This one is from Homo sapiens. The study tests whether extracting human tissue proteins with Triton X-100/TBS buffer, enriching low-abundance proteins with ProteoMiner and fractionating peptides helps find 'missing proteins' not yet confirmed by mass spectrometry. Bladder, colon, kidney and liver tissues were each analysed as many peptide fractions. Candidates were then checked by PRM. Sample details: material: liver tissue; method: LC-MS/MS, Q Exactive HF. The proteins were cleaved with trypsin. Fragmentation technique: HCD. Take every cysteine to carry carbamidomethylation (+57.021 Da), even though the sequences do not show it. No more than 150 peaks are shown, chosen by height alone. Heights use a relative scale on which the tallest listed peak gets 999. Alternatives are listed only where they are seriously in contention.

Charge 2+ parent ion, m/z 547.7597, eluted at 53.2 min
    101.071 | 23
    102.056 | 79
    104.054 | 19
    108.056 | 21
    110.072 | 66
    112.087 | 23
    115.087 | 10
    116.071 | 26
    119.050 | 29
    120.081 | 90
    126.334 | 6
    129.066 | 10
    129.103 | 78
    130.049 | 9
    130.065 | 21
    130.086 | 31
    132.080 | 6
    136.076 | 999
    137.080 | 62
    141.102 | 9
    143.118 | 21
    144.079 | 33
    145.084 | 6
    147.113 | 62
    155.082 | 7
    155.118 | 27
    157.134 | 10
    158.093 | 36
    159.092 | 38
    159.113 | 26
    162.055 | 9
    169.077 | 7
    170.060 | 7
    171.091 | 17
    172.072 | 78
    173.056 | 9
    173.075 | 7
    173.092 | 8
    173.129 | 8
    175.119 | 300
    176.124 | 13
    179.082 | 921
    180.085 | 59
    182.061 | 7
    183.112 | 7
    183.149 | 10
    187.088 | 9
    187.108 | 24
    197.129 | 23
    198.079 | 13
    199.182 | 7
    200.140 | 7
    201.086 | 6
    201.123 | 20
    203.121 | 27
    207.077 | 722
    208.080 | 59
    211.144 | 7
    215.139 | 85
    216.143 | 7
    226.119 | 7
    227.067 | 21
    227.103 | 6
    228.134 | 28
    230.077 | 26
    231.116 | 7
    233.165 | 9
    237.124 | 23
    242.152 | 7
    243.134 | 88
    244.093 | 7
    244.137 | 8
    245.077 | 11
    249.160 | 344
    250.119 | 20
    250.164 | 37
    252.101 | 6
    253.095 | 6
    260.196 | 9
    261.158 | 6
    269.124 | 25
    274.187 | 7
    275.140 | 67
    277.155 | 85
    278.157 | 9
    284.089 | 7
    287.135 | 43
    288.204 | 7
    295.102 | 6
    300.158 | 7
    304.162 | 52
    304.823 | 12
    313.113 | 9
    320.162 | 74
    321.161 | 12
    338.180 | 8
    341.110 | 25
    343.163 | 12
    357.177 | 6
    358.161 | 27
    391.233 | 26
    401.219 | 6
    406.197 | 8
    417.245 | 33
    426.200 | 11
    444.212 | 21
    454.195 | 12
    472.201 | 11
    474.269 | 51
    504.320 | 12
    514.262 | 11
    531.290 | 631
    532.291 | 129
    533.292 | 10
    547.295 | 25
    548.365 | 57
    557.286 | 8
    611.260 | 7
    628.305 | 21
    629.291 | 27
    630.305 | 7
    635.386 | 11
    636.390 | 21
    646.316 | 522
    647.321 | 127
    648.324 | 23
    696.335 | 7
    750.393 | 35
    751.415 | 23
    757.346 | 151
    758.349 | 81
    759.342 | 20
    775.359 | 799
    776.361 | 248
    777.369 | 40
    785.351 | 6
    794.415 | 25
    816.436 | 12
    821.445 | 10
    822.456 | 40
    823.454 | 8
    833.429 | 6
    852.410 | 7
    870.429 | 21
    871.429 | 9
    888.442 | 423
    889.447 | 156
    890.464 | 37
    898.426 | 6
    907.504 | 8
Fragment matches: imm(E) = 102.056, imm(R-NH3) = 112.087, imm(Y) = 136.076, imm(Y) isotope = 137.080, y1-NH3 = 158.093, internal DG = 173.056, y1 = 175.119, y1 isotope = 176.124, a1 = 179.082, a1 isotope = 180.085, b1 = 207.077, b1 isotope = 208.080, internal LE-CO = 215.139, internal LE-CO isotope = 216.143, internal ED-H2O = 227.067, internal GGL = 228.134, internal DGG = 230.077, internal LE = 243.134, internal LE isotope = 244.137, internal ED = 245.077, y2-NH3 = 287.135, internal GLE = 300.158, y2 = 304.162, b2 = 320.162, internal DGGL = 343.163, internal GGLE = 357.177, internal LED = 358.161, y3 = 417.245, y4 = 474.269, y5-NH3 = 514.262, y5 = 531.290, y5 isotope = 532.291, y5 2nd isotope = 533.292, y6-H2O = 628.305, y6-NH3 = 629.291, y6 = 646.316, y6 isotope = 647.321, y6 2nd isotope = 648.324, y7-H2O = 757.346, y7-H2O isotope = 758.349, y7 = 775.359, y7 isotope = 776.361, y7 2nd isotope = 777.369, y8-H2O = 870.429, y8-H2O isotope = 871.429, y8 = 888.442, y8 isotope = 889.447
Assignment: [+43.0058]-YLEDGGLER
P(correct): 99%
Mods: carbamylation on the N-terminus | Elemental formula: C46H71N13O18 | Theoretical neutral mass: 1093.5040 Da | Explained intensity: 76% | Organism: Homo sapiens | Observed mass: 1093.505 Da | Order taken from the database: none